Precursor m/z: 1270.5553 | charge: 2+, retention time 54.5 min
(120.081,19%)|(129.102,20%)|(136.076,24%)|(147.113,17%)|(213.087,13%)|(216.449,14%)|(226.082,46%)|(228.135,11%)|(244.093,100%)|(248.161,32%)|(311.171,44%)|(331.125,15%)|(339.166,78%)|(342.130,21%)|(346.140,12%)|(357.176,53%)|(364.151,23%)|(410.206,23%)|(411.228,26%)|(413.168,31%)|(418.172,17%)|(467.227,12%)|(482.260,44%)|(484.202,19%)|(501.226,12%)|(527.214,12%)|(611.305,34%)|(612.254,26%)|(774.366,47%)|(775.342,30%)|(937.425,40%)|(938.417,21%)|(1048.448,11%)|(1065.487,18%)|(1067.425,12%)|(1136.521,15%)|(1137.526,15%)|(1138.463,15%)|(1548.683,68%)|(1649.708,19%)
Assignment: ENLAGSDGFTPDEAAQYYEAYTK (near certain, 99%)
Cleavages seen: 13 of 22
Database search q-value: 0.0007
Residues the ladder does not order: E1-N2, A4-F9, P11-A14
Matched peaks: 120.08 -> Imm-F; 129.10 -> y1-H2O; 136.08 -> Imm-Y; 147.11 -> y1; 213.09 -> internal-PD; 226.08 -> b2-H2O; 228.14 -> internal-NL; 244.09 -> b2; 248.16 -> y2; 331.13 -> internal-AGSD; 339.17 -> b3-H2O; 342.13 -> internal-PDE; 346.14 -> internal-YEA-H2O; 357.18 -> b3; 364.15 -> internal-YEA; 410.21 -> b4-H2O; 411.23 -> y3; 413.17 -> internal-PDEA; 467.23 -> b5-H2O; 482.26 -> y4; 484.20 -> internal-PDEAA; 527.21 -> internal-YYEA; 611.31 -> y5; 774.37 -> y6; 937.43 -> y7; 1048.45 -> y8-NH3; 1065.49 -> y8; 1136.52 -> y9; 1137.53 -> y9 M+1; 1548.68 -> y13; 1649.71 -> y14

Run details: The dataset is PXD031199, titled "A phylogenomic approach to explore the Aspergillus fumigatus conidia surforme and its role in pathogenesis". Conditions of this sample: material: conidial surface peptides (trypsin shaving); medium: potato dextrose agar. Protease used: trypsin. Which instrument? Q Exactive HF.